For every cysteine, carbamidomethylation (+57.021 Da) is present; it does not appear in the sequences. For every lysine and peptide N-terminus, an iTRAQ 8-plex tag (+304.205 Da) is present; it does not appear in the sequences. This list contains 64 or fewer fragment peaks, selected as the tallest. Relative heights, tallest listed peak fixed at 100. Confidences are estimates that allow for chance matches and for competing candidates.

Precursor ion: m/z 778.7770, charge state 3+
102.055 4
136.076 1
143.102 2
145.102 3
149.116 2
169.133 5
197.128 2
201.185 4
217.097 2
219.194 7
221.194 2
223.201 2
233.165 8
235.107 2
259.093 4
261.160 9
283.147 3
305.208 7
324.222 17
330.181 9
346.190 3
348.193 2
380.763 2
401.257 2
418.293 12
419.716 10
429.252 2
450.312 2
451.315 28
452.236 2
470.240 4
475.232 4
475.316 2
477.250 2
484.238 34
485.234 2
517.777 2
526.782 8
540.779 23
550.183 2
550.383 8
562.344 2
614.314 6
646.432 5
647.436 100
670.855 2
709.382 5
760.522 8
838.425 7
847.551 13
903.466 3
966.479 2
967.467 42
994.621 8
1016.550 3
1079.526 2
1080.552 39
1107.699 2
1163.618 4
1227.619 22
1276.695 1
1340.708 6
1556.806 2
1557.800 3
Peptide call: IGSM(ox)EEIFLFSLPVK (99%)
Modified residues: oxidation on M4
Calculated mass: 2333.3166 Da
Precursor mass error: -3.2 ppm
Cleavages seen: 14 of 14
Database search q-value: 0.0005
Protein: Small ribosomal subunit protein uS5 (PTTT1_LOCUS50395, A0A8J9TYP1)
Residues: 60-74
Protein's organism: Phaeodactylum tricornutum
Assigned peaks:
ion	m/z
E immonium	102.055
internal PV-CO	169.133
internal PV	197.128
internal FS-H2O	217.097
internal IF-CO	233.165
internal FS	235.107
internal EE	259.093
internal IF	261.160
y3²⁺	324.222
internal LFS-H2O	330.181
internal LFS	348.193
y4²⁺	380.763
b1	418.293
y1	451.315
b2	475.316
y2	550.383
b3	562.344
y3	647.436
b4	709.382
y4	760.522
b5	838.425
y5	847.551
b6-CH4SO	903.466
b6	967.467
y6	994.621
b7-CH4SO	1016.550
b7	1080.552
y7	1107.699
b8-CH4SO	1163.618
b8	1227.619
b9-CH4SO	1276.695
b9	1340.708

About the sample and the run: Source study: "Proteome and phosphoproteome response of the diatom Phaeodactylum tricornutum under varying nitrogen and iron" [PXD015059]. Sample organism: Phaeodactylum tricornutum. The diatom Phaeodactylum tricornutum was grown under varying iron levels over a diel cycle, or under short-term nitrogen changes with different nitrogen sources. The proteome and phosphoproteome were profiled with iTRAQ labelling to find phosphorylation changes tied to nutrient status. Sample details: material: cells. For digestion, trypsin was used. The instrument used was LTQ Orbitrap Velos.